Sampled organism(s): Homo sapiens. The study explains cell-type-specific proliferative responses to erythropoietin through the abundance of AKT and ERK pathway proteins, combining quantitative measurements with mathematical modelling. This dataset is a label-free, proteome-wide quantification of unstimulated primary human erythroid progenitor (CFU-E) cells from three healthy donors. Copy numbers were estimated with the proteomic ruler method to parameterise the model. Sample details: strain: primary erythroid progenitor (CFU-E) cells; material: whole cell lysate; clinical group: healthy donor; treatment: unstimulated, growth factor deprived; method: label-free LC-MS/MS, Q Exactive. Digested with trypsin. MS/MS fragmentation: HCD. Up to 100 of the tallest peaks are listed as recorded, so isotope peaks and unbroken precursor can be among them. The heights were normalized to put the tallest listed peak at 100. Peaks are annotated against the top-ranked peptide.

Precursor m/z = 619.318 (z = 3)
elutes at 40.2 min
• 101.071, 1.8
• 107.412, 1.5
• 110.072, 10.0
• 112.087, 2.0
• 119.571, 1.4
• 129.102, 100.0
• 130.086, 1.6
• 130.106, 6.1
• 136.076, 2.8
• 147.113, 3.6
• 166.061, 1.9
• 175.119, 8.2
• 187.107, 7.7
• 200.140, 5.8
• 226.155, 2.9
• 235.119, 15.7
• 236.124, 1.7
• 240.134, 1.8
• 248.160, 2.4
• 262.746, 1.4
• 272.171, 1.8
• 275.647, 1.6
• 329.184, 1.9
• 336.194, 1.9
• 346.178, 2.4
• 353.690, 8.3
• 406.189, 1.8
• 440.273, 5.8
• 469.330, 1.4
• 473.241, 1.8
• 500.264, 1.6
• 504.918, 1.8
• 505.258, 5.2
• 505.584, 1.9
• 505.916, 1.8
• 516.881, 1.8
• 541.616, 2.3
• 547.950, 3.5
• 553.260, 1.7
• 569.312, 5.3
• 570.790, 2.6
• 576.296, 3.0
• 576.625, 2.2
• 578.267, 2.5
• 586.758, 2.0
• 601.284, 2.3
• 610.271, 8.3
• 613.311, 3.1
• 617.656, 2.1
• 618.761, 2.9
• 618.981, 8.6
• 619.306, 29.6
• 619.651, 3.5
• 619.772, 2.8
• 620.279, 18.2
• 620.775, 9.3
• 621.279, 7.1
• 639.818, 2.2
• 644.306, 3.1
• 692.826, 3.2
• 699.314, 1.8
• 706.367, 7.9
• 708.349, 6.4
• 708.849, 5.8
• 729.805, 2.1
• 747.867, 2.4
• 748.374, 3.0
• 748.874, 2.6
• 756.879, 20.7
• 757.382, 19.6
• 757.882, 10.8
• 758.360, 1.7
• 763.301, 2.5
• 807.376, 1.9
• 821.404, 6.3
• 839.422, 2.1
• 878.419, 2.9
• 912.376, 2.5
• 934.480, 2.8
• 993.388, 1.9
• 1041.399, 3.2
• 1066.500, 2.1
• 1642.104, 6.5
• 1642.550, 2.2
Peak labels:
110.07: Imm-H
112.09: Imm-R-17
129.10: y1-18
130.09: y1-17
130.11: y1-18+i
147.11: y1
187.11: a2
346.18: b6(2+)
353.69: y5(2+)
440.27: y3
504.92: y12(3+)
569.31: y4
613.31: prec-17(3+)
618.98: prec(3+)
639.82: y10(2+)
706.37: y5
708.35: b12(2+)
708.85: b12(2+)+i
747.87: y12-18(2+)
748.37: y12-17(2+)
748.87: y12-17(2+)+i
756.88: y12(2+)
757.38: y12(2+)+i
757.88: y12(2+)+2i
821.40: y6
934.48: y7
Putative peptide: DVKPHNVMIDHEHRK picked at isotope +1
Confidence in the match: good, 90%
Modifications: none | Molecular formula: C79H127N27O23S | Matched intensity: 54% | Cleavages seen: 9 of 14